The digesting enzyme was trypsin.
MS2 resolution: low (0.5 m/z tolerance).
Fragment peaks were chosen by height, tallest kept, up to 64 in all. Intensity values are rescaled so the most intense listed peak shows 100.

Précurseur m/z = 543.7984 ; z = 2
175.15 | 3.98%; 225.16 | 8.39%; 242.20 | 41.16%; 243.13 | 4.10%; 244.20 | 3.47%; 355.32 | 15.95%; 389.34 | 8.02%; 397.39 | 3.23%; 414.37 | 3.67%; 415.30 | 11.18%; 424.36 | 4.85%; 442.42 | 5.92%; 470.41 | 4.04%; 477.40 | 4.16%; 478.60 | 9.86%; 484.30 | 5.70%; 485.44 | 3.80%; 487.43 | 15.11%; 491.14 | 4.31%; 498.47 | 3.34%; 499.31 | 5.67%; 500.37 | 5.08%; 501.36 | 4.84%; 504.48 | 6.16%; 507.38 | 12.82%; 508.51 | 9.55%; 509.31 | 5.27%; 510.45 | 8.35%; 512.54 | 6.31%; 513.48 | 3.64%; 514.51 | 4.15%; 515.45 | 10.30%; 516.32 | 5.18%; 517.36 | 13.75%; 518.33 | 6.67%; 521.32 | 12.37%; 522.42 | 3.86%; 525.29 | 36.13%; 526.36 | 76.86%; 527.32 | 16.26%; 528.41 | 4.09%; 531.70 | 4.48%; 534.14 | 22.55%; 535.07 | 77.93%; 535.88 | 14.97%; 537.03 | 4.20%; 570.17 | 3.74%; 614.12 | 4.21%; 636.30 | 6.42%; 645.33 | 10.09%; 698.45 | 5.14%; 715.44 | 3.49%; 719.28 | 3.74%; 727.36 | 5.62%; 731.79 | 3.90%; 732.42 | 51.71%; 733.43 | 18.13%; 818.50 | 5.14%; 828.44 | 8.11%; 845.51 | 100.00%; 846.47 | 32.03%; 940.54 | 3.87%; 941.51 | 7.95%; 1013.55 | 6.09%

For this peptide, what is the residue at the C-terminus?
K = lysine.

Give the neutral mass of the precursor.
The calculation (m/z − 1.00728) × 2 returns 1085.582 Da.

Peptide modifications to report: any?
No, nothing to report.

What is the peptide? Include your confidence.
IQISQQNQK (high, 99%)

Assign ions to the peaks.
845.51: y7
535.07: precursor-H2O++
732.42: y6
242.20: b2
846.47: y7 13C
733.43: y6 13C
355.32: b3
487.43: y8++
517.36: y4
645.33: y5
225.16: b2-NH3
828.44: y7-NH3
389.34: y3
442.42: b4
499.31: y4-H2O
698.45: b6
424.36: b4-H2O
940.54: b8
715.44: y6-NH3

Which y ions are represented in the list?
y3, y4, y5, y6, y7 and y8.